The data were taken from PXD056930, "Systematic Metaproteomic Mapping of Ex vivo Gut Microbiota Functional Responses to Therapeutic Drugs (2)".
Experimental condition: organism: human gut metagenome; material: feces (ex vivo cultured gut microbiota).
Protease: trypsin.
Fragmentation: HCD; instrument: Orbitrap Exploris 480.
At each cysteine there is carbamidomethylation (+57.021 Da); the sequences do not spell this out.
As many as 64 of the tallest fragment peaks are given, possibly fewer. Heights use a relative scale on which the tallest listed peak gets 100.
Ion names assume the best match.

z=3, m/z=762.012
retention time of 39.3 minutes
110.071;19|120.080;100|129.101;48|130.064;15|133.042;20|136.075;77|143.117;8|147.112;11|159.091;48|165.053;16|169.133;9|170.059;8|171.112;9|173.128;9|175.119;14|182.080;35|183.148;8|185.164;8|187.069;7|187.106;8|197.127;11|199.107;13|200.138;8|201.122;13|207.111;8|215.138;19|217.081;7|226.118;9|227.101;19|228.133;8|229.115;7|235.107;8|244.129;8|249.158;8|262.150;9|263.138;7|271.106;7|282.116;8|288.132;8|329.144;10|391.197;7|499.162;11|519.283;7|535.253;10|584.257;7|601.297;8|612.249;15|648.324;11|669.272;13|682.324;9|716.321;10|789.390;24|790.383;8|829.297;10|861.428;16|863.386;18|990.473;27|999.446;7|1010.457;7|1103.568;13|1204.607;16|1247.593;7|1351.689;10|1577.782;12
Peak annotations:
* 175.119 = y(1) +R
* 262.150 = y(2) +S
* 391.197 = y(3) +E
* 519.283 = y(4) +K
* 648.324 = y(5) +E
* 861.428 = y(7) +NV
* 990.473 = y(8) +E
* 1103.568 = y(9) +I
* 1204.607 = y(10) +T
* 1351.689 = y(11) +F
* 1577.782 = y(13) +PE
* 789.390 = y(13)(2+)
* 288.132 = b(2) +WT
* 120.080 = immonium F
* 133.042 = immonium C(cam)
* 159.091 = immonium W
Sequence: WTCDGSPEFTIENVEKESR 99%
Elemental formula: C97H146N26O36S; Measured neutral mass: 2283.014 Da; Order not shown by the fragments: W1-T2, C3-S6, P7-E8, N13-V14